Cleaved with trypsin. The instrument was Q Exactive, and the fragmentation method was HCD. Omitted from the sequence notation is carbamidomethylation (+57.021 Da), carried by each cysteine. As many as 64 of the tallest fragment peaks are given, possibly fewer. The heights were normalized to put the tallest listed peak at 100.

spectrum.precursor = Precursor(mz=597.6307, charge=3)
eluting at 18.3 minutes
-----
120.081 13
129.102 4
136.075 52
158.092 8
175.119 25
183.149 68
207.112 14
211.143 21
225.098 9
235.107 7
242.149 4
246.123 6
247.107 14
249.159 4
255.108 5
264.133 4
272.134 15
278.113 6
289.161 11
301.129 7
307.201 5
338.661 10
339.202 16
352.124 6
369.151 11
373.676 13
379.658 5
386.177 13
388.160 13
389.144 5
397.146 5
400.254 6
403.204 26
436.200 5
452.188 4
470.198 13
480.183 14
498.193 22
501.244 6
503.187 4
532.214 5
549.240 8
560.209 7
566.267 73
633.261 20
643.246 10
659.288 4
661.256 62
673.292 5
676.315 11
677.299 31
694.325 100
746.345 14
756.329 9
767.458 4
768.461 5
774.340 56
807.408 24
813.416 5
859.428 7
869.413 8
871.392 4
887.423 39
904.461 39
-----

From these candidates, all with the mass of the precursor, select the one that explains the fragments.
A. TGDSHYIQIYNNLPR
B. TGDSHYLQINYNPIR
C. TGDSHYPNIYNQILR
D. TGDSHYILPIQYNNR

Answer: D (TGDSHYILPIQYNNR).

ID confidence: very strong
Peak annotations: {"694.325": "y5", "566.267": "y4", "183.149": "int LP-CO", "661.256": "b6", "774.340": "b7", "136.075": "Y immonium", "887.423": "b8", "904.461": "y7", "677.299": "y5-NH3", "403.204": "y3", "175.119": "y1", "807.408": "y6", "498.193": "b5", "211.143": "int LP", "633.261": "a6", "339.202": "int PIQ", "272.134": "y2-NH3", "746.345": "a7", "480.183": "b5-H2O", "388.160": "int SHY", "386.177": "y3-NH3", "470.198": "a5", "289.161": "y2", "643.246": "b6-H2O", "225.098": "int SH", "756.329": "b7-H2O", "869.413": "b8-H2O", "549.240": "y4-NH3", "158.092": "y1-NH3", "859.428": "a8", "301.129": "int HY", "278.113": "int YN", "501.244": "int SHYI", "397.146": "int GDSH", "242.149": "int IQ", "503.187": "int DSHY"}